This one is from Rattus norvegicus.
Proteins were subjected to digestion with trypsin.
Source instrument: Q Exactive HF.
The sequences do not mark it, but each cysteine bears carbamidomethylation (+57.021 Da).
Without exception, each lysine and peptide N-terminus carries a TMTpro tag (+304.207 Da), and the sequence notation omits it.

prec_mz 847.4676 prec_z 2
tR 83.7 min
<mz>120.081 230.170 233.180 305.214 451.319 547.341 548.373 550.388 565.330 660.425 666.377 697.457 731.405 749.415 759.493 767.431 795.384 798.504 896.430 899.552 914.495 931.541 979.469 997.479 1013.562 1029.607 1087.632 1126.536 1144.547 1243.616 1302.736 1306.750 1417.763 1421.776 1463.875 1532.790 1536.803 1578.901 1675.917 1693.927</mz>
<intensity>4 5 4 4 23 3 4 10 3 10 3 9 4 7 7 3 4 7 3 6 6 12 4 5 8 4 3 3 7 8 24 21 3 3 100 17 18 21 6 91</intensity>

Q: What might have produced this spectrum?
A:
1. DDPYTTFVK (99%)

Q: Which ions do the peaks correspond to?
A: 451.319 (y1), 550.388 (y2), 697.457 (y3), 798.504 (y4), 899.552 (y5), 795.384 (b4), 896.430 (b5), 997.479 (b6), 1144.547 (b7), 1243.616 (b8), 979.469 (b6-H2O), 1126.536 (b7-H2O), 1693.927 (p), 120.081 (imm(F)), 305.214 (whole tag)

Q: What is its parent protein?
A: Cofilin-1 (Cfl1, P45592), residues 65 to 73 (shared; other genes: 1).

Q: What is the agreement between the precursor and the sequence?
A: A theoretical m/z of 847.4683 puts the error at -0.8 ppm.

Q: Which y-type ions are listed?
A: y1, y2, y3, y4 and y5.

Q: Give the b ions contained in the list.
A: b4, b5, b6, b7 and b8.